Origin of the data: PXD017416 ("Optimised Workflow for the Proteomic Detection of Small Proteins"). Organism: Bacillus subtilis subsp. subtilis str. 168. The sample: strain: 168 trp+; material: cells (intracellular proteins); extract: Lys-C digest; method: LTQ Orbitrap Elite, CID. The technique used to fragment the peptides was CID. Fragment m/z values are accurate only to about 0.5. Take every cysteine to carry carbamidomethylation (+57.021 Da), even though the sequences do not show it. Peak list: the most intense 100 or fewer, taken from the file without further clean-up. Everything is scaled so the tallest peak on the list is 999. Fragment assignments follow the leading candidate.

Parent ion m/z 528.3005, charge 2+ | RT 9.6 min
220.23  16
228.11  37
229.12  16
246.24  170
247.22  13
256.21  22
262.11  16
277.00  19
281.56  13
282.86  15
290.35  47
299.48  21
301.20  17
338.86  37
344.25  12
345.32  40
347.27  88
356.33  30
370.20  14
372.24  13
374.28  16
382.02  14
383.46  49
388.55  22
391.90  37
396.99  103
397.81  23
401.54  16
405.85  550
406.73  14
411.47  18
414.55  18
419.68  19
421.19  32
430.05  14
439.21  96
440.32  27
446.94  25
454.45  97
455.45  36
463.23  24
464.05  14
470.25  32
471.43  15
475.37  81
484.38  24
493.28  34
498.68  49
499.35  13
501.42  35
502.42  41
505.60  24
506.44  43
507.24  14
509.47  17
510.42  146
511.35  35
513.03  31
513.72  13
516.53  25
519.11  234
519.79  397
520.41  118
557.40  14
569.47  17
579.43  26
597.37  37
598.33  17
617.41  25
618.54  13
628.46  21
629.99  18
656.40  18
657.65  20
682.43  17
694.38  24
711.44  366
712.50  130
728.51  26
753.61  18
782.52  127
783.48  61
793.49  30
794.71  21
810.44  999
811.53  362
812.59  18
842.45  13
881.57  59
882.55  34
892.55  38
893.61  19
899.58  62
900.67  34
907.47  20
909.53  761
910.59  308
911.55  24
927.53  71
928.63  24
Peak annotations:
mz,ion
246.24,y2
345.32,y3
347.27,b7-H2O++
405.85,b8++
421.19,b4-H2O
439.21,b4
440.32,b4 M+1
493.28,b5-NH3
510.42,b5
511.35,b5 M+1
519.11,parent-H2O++
579.43,b6-H2O
597.37,b6
598.33,b6 M+1
617.41,y6
618.54,y6 M+1
694.38,b7-NH3
711.44,b7
712.50,b7 M+1
728.51,y7-NH3
782.52,a8
793.49,b8-NH3
810.44,b8
811.53,b8 M+1
892.55,b9-NH3
893.61,b9-NH3 M+1
899.58,y9
900.67,y9 M+1
909.53,b9
910.59,b9 M+1
Peptide: RGPQASNVVK (0.99)
Elemental formula: C44H78N16O14
Error: -1.8 ppm
Matched intensity: 67%
Cleavages seen: 7 of 9
Organism: Bacillus subtilis